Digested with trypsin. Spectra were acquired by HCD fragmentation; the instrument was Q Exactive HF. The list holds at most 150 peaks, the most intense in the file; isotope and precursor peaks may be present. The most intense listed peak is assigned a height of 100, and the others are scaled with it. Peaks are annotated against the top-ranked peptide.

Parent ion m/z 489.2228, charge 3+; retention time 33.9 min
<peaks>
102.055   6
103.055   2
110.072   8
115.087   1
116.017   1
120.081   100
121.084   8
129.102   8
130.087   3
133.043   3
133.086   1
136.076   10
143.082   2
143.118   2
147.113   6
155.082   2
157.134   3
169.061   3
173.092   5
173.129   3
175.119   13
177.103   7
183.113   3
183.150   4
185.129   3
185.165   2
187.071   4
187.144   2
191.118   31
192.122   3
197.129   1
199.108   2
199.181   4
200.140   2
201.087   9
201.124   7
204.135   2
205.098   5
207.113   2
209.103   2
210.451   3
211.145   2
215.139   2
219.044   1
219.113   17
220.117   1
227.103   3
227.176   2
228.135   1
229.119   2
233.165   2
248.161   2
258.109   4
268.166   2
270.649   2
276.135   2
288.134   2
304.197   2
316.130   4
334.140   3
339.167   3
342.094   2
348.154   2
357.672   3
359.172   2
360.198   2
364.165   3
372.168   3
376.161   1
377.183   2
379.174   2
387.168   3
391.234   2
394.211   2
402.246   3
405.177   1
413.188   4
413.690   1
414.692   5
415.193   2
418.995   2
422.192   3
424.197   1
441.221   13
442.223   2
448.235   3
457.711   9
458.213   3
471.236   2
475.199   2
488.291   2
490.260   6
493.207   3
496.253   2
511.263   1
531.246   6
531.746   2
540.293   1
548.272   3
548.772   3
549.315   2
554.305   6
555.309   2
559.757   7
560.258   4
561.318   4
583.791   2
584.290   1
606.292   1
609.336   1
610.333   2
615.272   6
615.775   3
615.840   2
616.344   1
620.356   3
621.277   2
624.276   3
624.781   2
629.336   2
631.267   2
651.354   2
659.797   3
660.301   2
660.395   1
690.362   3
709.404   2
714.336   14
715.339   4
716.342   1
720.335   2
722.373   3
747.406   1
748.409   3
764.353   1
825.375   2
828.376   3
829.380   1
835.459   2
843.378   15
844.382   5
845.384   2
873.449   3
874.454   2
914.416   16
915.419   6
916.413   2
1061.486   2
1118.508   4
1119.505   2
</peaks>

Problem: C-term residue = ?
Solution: It is arginine (R).

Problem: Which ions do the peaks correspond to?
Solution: [(102.055, "imm E"), (110.072, "imm H"), (120.081, "imm F"), (121.084, "imm F isotope"), (133.043, "imm C(cam)"), (169.061, "int EG-H2O"), (173.092, "int AE-CO"), (175.119, "y1"), (177.103, "int GF-CO"), (187.071, "int EG"), (191.118, "a2"), (192.122, "a2 isotope"), (201.087, "int AE"), (205.098, "int GF"), (219.113, "b2"), (220.117, "b2 isotope"), (258.109, "int AEG"), (276.135, "int GFA"), (316.130, "int EGF-H2O"), (334.140, "int EGF"), (348.154, "b3"), (357.672, "y5(2+)"), (377.183, "a4"), (387.168, "b4-H2O"), (405.177, "b4"), (413.188, "y6-H2O(2+)"), (413.690, "y6-H2O(2+) isotope"), (422.192, "y6(2+)"), (424.197, "y3-NH3"), (441.221, "y3"), (442.223, "y3 isotope"), (457.711, "y7(2+)"), (458.213, "y7(2+) isotope"), (531.246, "y8(2+)"), (531.746, "y8(2+) isotope"), (554.305, "y4"), (555.309, "y4 isotope"), (559.757, "y9(2+)"), (560.258, "y9(2+) isotope"), (615.272, "y10-H2O(2+)"), (615.775, "y10-H2O(2+) isotope"), (624.276, "y10(2+)"), (624.781, "y10(2+) isotope"), (659.797, "y11(2+)"), (660.301, "y11(2+) isotope"), (714.336, "y5"), (715.339, "y5 isotope"), (716.342, "y5 2nd isotope"), (825.375, "y6-H2O"), (843.378, "y6"), (844.382, "y6 isotope"), (845.384, "y6 2nd isotope"), (914.416, "y7"), (915.419, "y7 isotope"), (1061.486, "y8"), (1118.508, "y9"), (1119.505, "y9 isotope")]

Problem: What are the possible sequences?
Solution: FAEGFAEC[Carbamidomethyl]LHER [99%]

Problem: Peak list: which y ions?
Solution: y1, y3, y4, y5, y6, y7, y8, y9, y10 and y11.